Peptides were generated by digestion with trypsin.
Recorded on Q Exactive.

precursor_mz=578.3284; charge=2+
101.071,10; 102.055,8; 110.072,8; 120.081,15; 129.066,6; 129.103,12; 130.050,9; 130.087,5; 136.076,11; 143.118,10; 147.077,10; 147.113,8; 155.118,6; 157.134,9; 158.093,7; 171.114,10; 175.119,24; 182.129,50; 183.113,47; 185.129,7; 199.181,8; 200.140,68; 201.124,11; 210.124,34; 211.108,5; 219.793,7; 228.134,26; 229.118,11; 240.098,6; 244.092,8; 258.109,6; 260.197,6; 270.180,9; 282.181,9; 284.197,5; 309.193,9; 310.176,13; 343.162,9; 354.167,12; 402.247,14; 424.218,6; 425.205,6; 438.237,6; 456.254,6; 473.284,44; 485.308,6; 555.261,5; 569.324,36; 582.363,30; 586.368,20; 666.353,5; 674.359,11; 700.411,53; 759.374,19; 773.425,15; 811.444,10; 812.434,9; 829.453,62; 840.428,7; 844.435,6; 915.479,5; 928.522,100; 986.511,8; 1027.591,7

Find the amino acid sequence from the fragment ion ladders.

The 2+ precursor at m/z 578.3284 corresponds to a neutral mass of 1154.642 Da.

y series, C-terminal residue first, counted from water plus a proton (19.018):
y1 175.119: +156.101 = R
y3 402.247: +227.128 = maybe A + R, or L/I + N, or Q + V; order not shown
y4 473.284: +71.037 = A
y5 586.368: +113.084 = L/I
y6 700.411: +114.043 = N
y7 829.453: +129.042 = E
y8 928.522: +99.069 = V
y9 1027.591: +99.069 = V
Gap from the last y ion to MH+: 128.06 = Q

Putting the steps together: QVVENLA<gap 227.128>R. This is not a full sequence. Read L as L or I.

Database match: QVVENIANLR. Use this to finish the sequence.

227.128 = NL (calculated 227.127)
Its calculated mass is 1154.641 Da, and the precursor gives 1154.642.

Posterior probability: 0.99
Ion assignments:
m/z 175.12: y(1)
m/z 402.25: y(3)
m/z 473.28: y(4)
m/z 586.37: y(5)
m/z 700.41: y(6)
m/z 829.45: y(7)
m/z 928.52: y(8)
m/z 1027.59: y(9)
m/z 228.13: b(2)
m/z 158.09: y(1)-17
m/z 811.44: y(7)-18
m/z 812.43: y(7)-17
m/z 210.12: b(2)-18
m/z 211.11: b(2)-17
m/z 309.19: b(3)-18
m/z 310.18: b(3)-17
m/z 438.24: b(4)-18
m/z 666.35: b(6)-17
m/z 101.07: a(1)
m/z 200.14: a(2)
m/z 569.32: p-18(2+)
m/z 157.13: internal-IA-28
m/z 185.13: internal-IA
m/z 201.12: internal-VE-28
m/z 229.12: internal-VE
m/z 244.09: internal-EN
m/z 343.16: internal-VEN
m/z 102.06: immonium E